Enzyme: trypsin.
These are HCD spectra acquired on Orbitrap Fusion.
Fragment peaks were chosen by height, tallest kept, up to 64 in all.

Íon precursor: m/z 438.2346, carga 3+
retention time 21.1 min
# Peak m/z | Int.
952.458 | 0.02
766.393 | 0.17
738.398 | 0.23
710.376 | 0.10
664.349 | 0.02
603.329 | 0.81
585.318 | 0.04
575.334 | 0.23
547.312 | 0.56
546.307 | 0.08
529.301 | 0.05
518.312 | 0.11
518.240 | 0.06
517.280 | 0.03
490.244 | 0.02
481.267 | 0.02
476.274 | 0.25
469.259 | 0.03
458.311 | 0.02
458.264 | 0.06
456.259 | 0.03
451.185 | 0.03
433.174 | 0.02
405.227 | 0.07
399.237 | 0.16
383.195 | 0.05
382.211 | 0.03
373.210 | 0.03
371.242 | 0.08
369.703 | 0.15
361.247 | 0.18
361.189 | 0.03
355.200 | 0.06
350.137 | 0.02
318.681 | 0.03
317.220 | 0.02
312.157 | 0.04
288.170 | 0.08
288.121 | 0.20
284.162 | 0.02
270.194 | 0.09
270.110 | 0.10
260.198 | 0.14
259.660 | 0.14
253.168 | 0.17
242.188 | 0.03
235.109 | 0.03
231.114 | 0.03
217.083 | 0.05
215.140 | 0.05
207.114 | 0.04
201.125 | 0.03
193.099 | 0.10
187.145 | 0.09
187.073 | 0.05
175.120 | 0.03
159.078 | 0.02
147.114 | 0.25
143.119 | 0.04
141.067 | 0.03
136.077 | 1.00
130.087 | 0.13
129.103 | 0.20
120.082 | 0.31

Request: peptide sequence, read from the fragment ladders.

Precursor m/z 438.2346, charge 3+, neutral mass 1311.682 Da.

y ladder from the C-terminus, baseline water + proton = 19.018:
y1 147.114: +128.096 = K
y2 260.198: +113.084 = L/I
y3 361.247: +101.049 = T
y4 476.274: +115.027 = D
y5 547.312: +71.038 = A
y6 710.376: +163.064 = Y
Gap between the last y ion and the whole peptide (MH+): 602.31 = a gap of unknown composition

Stepping through the b ions from the N-terminus, beginning from a proton (1.007):
b2 270.194: +269.187 = a gap that could be L/I + R
b3 399.237: +129.043 = E
b4 546.307: +147.070 = F
b5 603.329: +57.022 = G
b6 766.393: +163.064 = Y
b 952.458: +186.065 = a gap that could be W, or A + D, or E + G
The gap from the last b ion to the whole peptide (MH+, less water) is 342.22, which corresponds to a gap of unknown composition

So far the sequence reads {269.187}EFGYADTLK, with masses in place of the unread parts. Leu and Ile weigh the same, so both are written L.

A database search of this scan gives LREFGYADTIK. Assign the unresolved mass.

LR accounts for the 269.187 gap (calc. 269.185).
The whole peptide comes to 1311.682 Da, against 1311.682 measured.

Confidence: very strong
Ions assigned:
mz,ion
120.082,Imm-F
129.103,y1-H2O
130.087,y1-NH3
136.077,Imm-Y
147.114,y1
159.078,int AD-CO
187.073,int AD
187.145,int TI-CO
207.114,int YA-CO
215.140,int TI
217.083,int DT
235.109,int YA
242.188,y2-H2O
253.168,b2-NH3
260.198,y2
270.110,int ADT-H2O
270.194,b2
288.121,int ADT
350.137,int YAD
361.247,y3
371.242,a3
382.211,b3-NH3
399.237,b3
451.185,int YADT
458.264,y4-H2O
476.274,y4
490.244,int REFG
518.312,a4
529.301,y5-H2O
546.307,b4
547.312,y5
575.334,a5
585.318,b5-H2O
603.329,b5
710.376,y6
738.398,a6
766.393,b6
952.458,b8